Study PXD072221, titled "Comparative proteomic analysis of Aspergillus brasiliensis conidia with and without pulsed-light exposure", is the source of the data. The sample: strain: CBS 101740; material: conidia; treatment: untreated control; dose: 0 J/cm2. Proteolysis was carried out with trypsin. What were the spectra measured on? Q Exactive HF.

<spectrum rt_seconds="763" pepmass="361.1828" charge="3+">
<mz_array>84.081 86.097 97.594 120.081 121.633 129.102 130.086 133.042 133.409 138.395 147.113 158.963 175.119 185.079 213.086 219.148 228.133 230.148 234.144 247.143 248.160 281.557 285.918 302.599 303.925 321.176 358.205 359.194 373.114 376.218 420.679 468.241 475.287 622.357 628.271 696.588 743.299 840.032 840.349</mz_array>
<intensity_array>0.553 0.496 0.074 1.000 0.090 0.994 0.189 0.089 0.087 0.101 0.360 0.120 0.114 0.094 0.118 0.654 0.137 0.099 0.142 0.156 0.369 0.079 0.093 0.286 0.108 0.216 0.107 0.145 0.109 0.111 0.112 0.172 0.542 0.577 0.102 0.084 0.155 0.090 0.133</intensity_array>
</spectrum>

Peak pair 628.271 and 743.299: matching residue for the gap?
A residue mass of 115.027, that of aspartate (D), matches the observed gap of 115.028.

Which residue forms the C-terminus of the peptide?
K, that is, lysine.

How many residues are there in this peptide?
It contains 9 residues.

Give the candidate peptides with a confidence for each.
- LKPDC[+57.0215]FSSK, probability 99%

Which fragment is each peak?
- imm(F), 120.081
- y(1)-H2O, 129.102
- imm(K-NH3), 84.081
- imm(L/I), 86.097
- y(1), 147.113
- y(3), 321.176
- y(1)-NH3, 130.086
- y(4), 468.241
- y(6), 743.299
- y(2), 234.144
- y(7), 840.349
- y(7)++, 420.679
- internal PDC[+57.0215], 373.114
- y(5), 628.271
- imm(C(cam)), 133.042

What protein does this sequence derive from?
linoleate 8R-lipoxygenase (ASPBRDRAFT_127895, A0A1L9UH05), residues 245 to 253.

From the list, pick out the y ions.
y1, y2, y3, y4, y5, y6 and y7.

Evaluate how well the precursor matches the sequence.
The computed m/z is 361.1831; the error is therefore -0.7 ppm.

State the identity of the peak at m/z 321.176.
m/z 321.176 is y(3): the last 3 residues (SSK), charge 1+.